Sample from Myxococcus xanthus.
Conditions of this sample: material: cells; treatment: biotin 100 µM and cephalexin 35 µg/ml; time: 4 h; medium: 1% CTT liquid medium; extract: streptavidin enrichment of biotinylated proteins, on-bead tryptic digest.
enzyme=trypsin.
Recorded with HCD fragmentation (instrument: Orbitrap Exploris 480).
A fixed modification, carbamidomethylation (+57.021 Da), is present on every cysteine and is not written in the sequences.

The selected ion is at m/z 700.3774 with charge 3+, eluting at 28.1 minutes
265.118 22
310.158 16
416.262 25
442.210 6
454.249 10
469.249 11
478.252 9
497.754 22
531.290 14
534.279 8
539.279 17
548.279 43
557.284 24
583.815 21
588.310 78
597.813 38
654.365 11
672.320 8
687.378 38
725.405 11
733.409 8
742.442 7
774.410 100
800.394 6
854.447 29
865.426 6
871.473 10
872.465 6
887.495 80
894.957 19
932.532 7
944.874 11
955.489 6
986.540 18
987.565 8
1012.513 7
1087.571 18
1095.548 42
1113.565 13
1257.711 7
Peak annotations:
- y4, 416.262
- b2, 454.249
- b7-H2O++, 469.249
- b7++, 478.252
- b8-H2O++, 497.754
- y5, 531.290
- b9-H2O++, 548.279
- b9++, 557.284
- y6, 588.310
- b10-H2O++, 597.813
- b4, 654.365
- y7, 687.378
- b5, 725.405
- y8, 774.410
- b6, 854.447
- y9, 887.495
- b7, 955.489
- b8, 1012.513
- b9-H2O, 1095.548
- b9, 1113.565
Candidate: K(+226.08)VTVAETGTVLSVGDGIAR, probability 0.85; or something unlisted, probability 0.15
PTMs: biotinylation on K1 | Formula: C90H155N25O30S | Calculated monoisotopic mass: 2098.1092 Da | Explained intensity: 73% | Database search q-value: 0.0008 | Organism: Myxococcus xanthus | Stretches of unproven order: K1-V2, T3-V4, G16-R19